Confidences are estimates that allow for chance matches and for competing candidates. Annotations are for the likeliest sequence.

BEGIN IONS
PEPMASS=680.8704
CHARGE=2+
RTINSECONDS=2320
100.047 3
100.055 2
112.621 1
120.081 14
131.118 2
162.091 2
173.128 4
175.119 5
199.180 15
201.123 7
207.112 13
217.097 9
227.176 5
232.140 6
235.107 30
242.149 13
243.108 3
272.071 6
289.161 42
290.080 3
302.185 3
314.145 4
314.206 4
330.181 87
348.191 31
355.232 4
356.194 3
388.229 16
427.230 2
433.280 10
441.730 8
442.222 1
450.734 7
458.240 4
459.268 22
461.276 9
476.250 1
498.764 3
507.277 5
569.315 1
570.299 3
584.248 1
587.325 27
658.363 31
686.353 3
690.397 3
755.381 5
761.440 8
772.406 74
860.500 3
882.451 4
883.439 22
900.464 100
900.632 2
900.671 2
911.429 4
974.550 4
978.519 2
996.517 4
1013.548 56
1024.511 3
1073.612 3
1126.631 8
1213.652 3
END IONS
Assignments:
175.119,y1
232.140,y2
289.161,y3
388.229,y4
459.268,y5
587.325,y6
658.363,y7
772.406,y8
900.464,y9
450.734,y9(2+)
1013.548,y10
507.277,y10(2+)
1126.631,y11
235.107,b2
348.191,b3
461.276,b4
570.299,y6-NH3
755.381,y8-NH3
883.439,y9-NH3
442.222,y9-NH3(2+)
996.517,y10-NH3
498.764,y10-NH3(2+)
217.097,b2-H2O
330.181,b3-H2O
686.353,b6-NH3
207.112,a2
433.280,a4
173.128,int. SI-CO
199.180,int. II-CO
201.123,int. SI
227.176,int. II
242.149,int. IQ
243.108,int. QN
314.145,int. QNA
314.206,int. SII
355.232,int. IIQ
356.194,int. IQN
427.230,int. IQNA
120.081,imm F
Matches:
1. FSIIQNAQAVGGR, 99%
Chemical formula: C59H97N19O18 | Calculated monoisotopic mass: 1359.7259 Da | Intensity explained: 90% | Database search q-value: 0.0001 | Measured neutral mass: 1359.726 Da | Residues whose order the peaks leave open: F1-S2

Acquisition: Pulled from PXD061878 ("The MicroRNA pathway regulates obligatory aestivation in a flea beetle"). This sample is of Psylliodes chrysocephalus origin. Sample details: material: whole body, adult females (pool of 4). The proteins were cleaved with trypsin. For these measurements the instrument was Q Exactive and fragmentation was done by HCD.